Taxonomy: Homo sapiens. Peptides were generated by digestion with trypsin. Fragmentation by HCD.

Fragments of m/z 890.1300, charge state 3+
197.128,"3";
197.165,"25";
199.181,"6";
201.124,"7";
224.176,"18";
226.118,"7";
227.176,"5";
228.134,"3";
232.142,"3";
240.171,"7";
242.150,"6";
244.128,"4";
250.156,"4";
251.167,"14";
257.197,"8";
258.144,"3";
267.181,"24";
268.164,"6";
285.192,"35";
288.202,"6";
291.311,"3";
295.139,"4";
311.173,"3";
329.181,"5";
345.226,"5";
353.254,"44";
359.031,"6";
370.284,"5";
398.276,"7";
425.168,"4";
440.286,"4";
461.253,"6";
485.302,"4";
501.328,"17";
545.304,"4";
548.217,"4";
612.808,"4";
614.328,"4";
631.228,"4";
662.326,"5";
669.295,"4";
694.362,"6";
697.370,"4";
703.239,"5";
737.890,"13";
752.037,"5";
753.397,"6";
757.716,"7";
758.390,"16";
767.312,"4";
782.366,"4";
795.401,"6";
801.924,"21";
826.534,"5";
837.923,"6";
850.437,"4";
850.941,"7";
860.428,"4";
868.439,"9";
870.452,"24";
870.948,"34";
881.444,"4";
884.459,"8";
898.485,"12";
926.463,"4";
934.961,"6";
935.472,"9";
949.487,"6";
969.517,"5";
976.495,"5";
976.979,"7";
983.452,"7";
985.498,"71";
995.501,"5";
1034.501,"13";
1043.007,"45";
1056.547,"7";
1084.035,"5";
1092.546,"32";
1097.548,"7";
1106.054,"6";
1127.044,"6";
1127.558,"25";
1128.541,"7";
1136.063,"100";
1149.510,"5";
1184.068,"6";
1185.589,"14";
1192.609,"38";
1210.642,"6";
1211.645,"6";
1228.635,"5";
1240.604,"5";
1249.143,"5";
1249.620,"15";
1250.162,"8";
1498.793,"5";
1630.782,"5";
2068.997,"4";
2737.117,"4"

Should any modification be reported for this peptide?
Yes, the peptide carries carbamylation on the N-terminus.

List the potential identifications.
(carb)-KLISVDTEHSNIYLQNGPDRIGR
Est. probability: 98%
Not ruled out: none close

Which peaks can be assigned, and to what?
y2 (232.142); y3 (345.226); y4 (501.328); y4²⁺ (251.167); y8 (884.459); y14²⁺ (801.924); y15²⁺ (870.452); y16²⁺ (934.961); y17²⁺ (985.498); y18²⁺ (1043.007); y19²⁺ (1092.546); y20²⁺ (1136.063); y21²⁺ (1192.609); y21³⁺ (795.401); y22²⁺ (1249.143); b2 (285.192); b3 (398.276); b4 (485.302); y7-NH3 (753.397); y9-NH3 (995.501); y13-NH3 (1498.793); y16-NH3²⁺ (926.463); y17-H2O²⁺ (976.495); y17-NH3²⁺ (976.979); y18-NH3²⁺ (1034.501); y19-NH3²⁺ (1084.035); y20-H2O²⁺ (1127.044); y20-NH3²⁺ (1127.558); b2-H2O (267.181); b2-NH3 (268.164); b11-H2O (1249.620); a2 (257.197); a3 (370.284); internal LI-CO (199.181); internal IS (201.124); internal LI (227.176); internal NI (228.134); internal LQ (242.150); y15²⁺+i (870.948)